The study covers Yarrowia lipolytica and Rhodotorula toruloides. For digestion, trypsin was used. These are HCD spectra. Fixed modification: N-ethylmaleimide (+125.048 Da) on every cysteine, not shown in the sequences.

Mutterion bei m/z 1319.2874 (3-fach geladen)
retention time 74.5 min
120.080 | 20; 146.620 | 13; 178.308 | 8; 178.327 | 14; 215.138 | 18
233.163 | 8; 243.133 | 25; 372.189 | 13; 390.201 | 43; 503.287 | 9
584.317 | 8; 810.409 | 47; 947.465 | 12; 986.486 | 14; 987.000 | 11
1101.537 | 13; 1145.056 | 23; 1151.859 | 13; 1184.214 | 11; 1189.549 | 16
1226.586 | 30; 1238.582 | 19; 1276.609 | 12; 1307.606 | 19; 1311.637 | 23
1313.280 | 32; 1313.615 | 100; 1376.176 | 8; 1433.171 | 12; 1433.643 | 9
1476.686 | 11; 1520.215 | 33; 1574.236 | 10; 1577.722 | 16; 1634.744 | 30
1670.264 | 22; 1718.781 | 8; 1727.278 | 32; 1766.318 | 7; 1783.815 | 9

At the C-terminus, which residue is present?
Residue: arginine (R).

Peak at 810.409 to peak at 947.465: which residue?
Observed difference: 137.056. Matching residue: histidine (H). Residue mass: 137.059.

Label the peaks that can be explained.
584.317: y6
810.409: y8
947.465: y9
986.486: y17^2
1101.537: y19^2
1145.056: y20^2
1226.586: y21^2
1311.637: y23^2
1376.176: y24^2
1433.171: y25^2
1476.686: y26^2
1520.215: y27^2
1577.722: y28^2
1634.744: y29^2
1670.264: y30^2
1727.278: y31^2
1783.815: y32^2
1189.549: y32^3
1238.582: y33^3
243.133: b2
390.201: b3
503.287: b4
1718.781: y31-NH3^2
372.189: b3-H2O
215.138: a2
1313.280: prec-H2O^3
1313.615: prec-NH3^3
120.080: imm F

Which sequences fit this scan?
ELFINANDSSNEGIYSTERPYFSVQFHPESAPGPR
Reliability: confident